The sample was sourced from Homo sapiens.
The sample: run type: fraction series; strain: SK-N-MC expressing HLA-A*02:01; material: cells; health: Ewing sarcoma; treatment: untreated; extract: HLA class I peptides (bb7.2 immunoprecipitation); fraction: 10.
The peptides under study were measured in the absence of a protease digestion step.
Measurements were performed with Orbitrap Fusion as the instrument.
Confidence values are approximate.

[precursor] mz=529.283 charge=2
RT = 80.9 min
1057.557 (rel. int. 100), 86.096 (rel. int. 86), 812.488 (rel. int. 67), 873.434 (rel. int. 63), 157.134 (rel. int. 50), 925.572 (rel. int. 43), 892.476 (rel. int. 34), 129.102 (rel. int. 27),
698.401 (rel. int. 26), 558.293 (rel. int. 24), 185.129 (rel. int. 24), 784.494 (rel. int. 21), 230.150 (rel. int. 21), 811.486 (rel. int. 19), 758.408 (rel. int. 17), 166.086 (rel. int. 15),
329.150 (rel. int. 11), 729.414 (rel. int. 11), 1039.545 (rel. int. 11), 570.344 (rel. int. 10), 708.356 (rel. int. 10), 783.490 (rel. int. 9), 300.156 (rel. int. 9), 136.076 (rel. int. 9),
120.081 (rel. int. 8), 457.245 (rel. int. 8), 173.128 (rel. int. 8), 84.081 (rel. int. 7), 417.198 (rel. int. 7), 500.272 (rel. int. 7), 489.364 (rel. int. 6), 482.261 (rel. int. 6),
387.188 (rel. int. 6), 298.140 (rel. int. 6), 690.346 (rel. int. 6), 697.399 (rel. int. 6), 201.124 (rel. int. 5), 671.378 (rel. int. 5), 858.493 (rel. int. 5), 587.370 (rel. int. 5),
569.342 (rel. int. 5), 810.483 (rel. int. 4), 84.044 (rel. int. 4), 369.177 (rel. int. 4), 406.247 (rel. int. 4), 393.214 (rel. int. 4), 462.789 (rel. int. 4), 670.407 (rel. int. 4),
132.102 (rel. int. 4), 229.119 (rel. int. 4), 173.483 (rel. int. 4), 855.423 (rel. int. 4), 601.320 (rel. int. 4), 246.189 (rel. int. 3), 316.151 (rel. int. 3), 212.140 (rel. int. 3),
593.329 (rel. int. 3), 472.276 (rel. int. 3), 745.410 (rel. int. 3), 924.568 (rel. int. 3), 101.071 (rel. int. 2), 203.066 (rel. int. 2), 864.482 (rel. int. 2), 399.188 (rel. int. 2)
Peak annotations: 1057.557 [p]; 86.096 [L/I immonium]; 873.434 [y7]; 157.134 [a2]; 892.476 [b8]; 558.293 [y4]; 185.129 [b2]; 230.150 [TK internal]; 758.408 [y6]; 166.086 [y1]; 329.150 [y2]; 729.414 [b7]; 300.156 [b3]; 136.076 [Y immonium]; 120.081 [F immonium]; 457.245 [y3]; 173.128 [SI-CO internal]; 84.081 [K-NH3 immonium]; 417.198 [DSIT internal]; 500.272 [b5]; 482.261 [b5-H2O]; 387.188 [b4]; 298.140 [LDS-H2O internal]; 201.124 [SI internal]; 671.378 [y5]; 369.177 [b4-H2O]; 393.214 [TKY internal]; 229.119 [LD internal]; 855.423 [y7-H2O]; 601.320 [b6]; 316.151 [LDS internal]; 212.140 [TK-H2O internal]; 472.276 [a5]; 203.066 [DS internal]; 864.482 [a8]
Best hit: ALDSITKYF (99%)
Mods: none; Bond coverage: 7 of 8; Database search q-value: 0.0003; From protein: Laminin subunit beta-1 (LAMB1, P07942); Position in protein: 1317-1325; Taxon: Homo sapiens; Measured neutral mass: 1056.551 Da; Residues the ladder does not order: A1-L2